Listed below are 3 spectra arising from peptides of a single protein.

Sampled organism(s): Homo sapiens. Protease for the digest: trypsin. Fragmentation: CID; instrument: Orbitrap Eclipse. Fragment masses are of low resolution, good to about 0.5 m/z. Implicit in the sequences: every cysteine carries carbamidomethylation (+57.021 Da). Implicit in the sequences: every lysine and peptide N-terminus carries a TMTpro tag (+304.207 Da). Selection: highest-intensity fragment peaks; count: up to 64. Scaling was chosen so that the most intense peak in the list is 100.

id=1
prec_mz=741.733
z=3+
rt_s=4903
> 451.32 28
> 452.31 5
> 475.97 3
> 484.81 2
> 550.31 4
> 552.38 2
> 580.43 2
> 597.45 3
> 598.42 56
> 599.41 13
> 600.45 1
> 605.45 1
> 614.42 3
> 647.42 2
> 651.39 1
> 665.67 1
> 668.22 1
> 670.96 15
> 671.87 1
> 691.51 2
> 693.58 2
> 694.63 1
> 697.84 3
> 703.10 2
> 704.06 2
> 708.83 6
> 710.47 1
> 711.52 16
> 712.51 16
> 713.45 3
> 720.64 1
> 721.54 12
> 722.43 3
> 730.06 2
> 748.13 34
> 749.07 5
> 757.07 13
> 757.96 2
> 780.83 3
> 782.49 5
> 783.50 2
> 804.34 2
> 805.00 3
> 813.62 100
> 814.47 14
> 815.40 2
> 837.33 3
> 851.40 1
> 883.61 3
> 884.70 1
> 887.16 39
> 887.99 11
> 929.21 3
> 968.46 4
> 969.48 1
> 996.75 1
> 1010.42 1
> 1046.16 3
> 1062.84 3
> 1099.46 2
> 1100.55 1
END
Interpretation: DGSSSTEMQLTAIFK 99%
Annotation: 451.32 y1 | 452.31 y1 iso1 | 550.31 b8²⁺ | 598.42 y2 | 599.41 y2 iso1 | 614.42 b9²⁺ | 670.96 b10²⁺ | 711.52 y3 | 712.51 b11-H2O²⁺ | 721.54 b11²⁺ | 748.13 b12-H2O²⁺ | 757.07 b12²⁺ | 782.49 y4 | 783.50 y4 iso1 | 813.62 b13²⁺ | 883.61 y5 | 884.70 y5 iso1 | 887.16 b14²⁺ | 968.46 b7 | 969.48 b7 iso1 | 1099.46 b8 | 1100.55 b8 iso1

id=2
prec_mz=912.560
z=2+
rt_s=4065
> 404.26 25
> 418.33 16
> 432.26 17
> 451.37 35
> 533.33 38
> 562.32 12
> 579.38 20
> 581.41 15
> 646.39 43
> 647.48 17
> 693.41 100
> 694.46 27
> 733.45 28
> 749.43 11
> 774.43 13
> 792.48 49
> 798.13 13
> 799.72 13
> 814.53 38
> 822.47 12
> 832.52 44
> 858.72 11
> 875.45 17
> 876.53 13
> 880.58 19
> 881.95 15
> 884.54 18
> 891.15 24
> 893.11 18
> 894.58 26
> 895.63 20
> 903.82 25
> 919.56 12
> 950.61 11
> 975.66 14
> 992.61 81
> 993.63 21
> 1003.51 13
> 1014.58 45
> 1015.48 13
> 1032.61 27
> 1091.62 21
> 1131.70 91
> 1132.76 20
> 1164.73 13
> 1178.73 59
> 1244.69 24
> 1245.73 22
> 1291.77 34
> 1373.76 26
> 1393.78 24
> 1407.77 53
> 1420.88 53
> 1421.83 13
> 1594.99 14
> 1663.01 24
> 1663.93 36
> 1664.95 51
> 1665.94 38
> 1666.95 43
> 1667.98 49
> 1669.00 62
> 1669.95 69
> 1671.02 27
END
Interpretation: VELSVSLVNQK 99%
Annotation: 404.26 b1 | 451.37 y1 | 533.33 b2 | 562.32 y2-NH3 | 579.38 y2 | 646.39 b3 | 647.48 b3 iso1 | 693.41 y3 | 694.46 y3 iso1 | 733.45 b4 | 774.43 y4-H2O | 792.48 y4 | 814.53 b5-H2O | 832.52 b5 | 903.82 p-H2O²⁺ | 919.56 b6 | 975.66 y6-NH3 | 992.61 y6 | 993.63 y6 iso1 | 1014.58 b7-H2O | 1015.48 b7-H2O iso1 | 1032.61 b7 | 1091.62 y7 | 1131.70 b8 | 1132.76 b8 iso1 | 1178.73 y8 | 1291.77 y9 | 1373.76 b10 | 1420.88 y10 | 1421.83 y10 iso1

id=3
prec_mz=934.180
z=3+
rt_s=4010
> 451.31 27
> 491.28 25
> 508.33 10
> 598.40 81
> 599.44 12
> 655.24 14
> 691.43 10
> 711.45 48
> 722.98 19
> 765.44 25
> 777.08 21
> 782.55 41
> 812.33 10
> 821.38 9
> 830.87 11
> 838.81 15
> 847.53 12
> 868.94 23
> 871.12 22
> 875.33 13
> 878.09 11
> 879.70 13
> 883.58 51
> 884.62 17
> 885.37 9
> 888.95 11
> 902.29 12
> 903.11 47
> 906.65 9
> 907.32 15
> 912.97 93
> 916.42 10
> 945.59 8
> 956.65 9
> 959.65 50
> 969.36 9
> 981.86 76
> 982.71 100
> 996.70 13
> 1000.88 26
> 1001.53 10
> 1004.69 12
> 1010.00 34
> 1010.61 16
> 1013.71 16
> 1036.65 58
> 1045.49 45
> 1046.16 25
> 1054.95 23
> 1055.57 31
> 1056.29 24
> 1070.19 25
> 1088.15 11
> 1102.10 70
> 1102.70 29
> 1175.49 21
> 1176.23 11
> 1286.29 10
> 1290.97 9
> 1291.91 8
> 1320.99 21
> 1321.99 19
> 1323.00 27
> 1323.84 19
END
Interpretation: EKDGSSSTEM[Oxidation]QLTAIFK 99%
Annotation: 451.31 y1 | 491.28 b3²⁺ | 598.40 y2 | 599.44 y2 iso1 | 711.45 y3 | 782.55 y4 | 838.81 y12²⁺ or b10²⁺ | 883.58 y5 | 884.62 y5 iso1 | 903.11 b11²⁺ | 959.65 b12²⁺ | 996.70 y6 | 1010.00 b13²⁺ | 1036.65 b14-H2O²⁺ | 1045.49 b14²⁺ | 1102.10 b15²⁺

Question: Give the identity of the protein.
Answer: Interphotoreceptor matrix proteoglycan 1 (IMPG1, Q17R60).

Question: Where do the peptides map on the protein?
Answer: VELSVSLVNQK (236-246), EKDGSSSTEMQLTAIFK (293-309), DGSSSTEMQLTAIFK (295-309).

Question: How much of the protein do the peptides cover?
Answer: 4% of the protein: 28 of 797 residues.